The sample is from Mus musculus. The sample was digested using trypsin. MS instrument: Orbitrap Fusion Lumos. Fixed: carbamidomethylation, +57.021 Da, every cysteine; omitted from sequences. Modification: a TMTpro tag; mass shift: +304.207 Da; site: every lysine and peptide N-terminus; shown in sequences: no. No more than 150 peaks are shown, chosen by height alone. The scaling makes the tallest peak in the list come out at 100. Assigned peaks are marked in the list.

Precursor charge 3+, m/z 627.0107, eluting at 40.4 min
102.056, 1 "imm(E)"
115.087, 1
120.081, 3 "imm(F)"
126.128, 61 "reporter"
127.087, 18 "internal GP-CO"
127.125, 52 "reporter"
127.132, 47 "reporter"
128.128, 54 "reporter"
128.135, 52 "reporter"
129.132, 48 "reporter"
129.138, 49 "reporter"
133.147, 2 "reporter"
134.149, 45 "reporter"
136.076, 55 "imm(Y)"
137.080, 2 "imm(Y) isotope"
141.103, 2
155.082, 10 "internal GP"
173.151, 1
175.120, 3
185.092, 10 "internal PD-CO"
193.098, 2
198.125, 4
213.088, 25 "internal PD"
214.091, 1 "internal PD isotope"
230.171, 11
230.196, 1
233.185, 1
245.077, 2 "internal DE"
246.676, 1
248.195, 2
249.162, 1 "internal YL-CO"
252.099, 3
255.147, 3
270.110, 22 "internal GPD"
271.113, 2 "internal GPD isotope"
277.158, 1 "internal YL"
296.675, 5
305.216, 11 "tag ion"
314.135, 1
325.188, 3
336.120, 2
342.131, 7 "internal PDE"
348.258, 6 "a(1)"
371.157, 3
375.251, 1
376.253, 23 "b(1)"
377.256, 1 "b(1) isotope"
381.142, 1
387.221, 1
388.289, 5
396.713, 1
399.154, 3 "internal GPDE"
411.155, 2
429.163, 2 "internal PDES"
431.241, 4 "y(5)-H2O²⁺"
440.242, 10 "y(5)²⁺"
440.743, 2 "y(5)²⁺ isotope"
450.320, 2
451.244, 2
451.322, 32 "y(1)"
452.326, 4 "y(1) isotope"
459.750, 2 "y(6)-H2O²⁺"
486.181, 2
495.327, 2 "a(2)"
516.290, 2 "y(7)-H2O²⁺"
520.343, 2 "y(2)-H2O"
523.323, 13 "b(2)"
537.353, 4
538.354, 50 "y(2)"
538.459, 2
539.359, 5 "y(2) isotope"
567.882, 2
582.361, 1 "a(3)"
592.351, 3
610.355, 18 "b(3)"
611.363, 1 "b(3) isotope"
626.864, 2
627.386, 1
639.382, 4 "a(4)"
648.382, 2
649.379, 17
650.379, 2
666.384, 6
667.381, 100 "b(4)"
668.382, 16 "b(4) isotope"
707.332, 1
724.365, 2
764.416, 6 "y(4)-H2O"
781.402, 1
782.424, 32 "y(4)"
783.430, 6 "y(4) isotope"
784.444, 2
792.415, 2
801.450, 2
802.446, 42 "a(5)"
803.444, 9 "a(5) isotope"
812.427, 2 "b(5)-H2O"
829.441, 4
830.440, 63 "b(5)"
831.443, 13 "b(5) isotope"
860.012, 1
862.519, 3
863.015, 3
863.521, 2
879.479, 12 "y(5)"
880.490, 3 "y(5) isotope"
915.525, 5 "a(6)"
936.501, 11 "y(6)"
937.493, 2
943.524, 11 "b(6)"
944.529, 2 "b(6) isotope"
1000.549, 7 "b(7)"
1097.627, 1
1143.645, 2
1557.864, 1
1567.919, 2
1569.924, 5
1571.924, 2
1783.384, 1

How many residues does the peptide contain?
12 residues long.

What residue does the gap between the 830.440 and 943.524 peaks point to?
Delta = 113.084; match: leucine or isoleucine (L/I) (residue mass 113.084).

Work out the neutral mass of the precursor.
Evaluating 3 × (m/z − 1.00728) gives 1878.010 Da.

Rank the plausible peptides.
AFSGYLGPDESK (99%)

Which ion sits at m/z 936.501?
The peak at m/z 936.501 is y(6): the last 6 residues (GPDESK), charge 1+.